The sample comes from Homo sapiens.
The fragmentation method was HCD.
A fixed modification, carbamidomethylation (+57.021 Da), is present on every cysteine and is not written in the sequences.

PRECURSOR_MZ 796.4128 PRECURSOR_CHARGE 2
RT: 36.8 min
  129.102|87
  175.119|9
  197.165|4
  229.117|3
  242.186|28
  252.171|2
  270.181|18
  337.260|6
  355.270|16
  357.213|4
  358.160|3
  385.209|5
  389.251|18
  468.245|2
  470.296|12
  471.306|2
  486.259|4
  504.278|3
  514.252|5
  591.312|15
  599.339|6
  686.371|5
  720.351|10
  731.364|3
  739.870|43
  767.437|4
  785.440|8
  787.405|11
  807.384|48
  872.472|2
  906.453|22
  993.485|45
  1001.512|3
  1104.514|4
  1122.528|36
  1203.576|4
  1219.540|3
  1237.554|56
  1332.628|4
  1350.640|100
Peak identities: 175.12 (y1 +R); 389.25 (y3 +TI); 504.28 (y4 +D); 591.31 (y5 +S); 720.35 (y6 +E); 807.38 (y7 +S); 906.45 (y8 +V); 993.49 (y9 +S); 1122.53 (y10 +E); 1237.55 (y11 +D); 1350.64 (y12 +L); 739.87 (y13^2+ +K); 242.19 (b2 +IK); 355.27 (b3 +L); 470.30 (b4 +D); 599.34 (b5 +E); 686.37 (b6 +S); 785.44 (b7 +V); 872.47 (b8 +S); 1001.51 (b9 +E); 1203.58 (b11 +SD); 1104.51 (y10-H2O); 1219.54 (y11-H2O); 1332.63 (y12-H2O); 731.36 (y13-NH3^2+); 337.26 (b3-H2O); 767.44 (b7-H2O); 787.41 (p-H2O^2+); 229.12 (internal LD); 357.21 (internal KLD); 358.16 (internal LDE); 486.26 (internal KLDE)
Candidate: IKLDESVSESDTIR
ID confidence: 0.99
PTMs: none | Calculated monoisotopic mass: 1590.8101 Da | Explained intensity: 81% | Bonds covered: 12 of 13 | Neutral mass: 1590.811 Da